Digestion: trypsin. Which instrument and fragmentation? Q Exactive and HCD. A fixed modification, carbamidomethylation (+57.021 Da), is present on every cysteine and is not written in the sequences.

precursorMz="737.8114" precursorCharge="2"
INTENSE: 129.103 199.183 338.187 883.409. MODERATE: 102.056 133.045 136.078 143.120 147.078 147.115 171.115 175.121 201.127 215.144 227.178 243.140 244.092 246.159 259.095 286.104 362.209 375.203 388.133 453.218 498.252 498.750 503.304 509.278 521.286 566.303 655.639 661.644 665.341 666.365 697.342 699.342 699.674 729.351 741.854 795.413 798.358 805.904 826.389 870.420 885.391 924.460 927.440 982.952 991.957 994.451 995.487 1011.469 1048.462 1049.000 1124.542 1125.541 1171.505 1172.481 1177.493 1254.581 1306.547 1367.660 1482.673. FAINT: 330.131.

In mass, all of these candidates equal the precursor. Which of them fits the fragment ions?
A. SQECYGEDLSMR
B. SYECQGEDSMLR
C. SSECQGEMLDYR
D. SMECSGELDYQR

C, sequence SSECQGEMLDYR. b and y ion matches: 1 for A, 1 for B, 9 for C and 1 for D.

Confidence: 99%
Fragment annotation:
  883.409 y7
  338.187 y2
  102.056 Imm-E
  175.121 y1
  136.078 Imm-Y
  697.342 y5
  1011.469 y8
  1171.505 y9
  133.045 Imm-C(cam)
  453.218 y3
  286.104 b3-H2O
  994.451 y8-NH3
  147.078 a2
  566.303 y4
  826.389 y6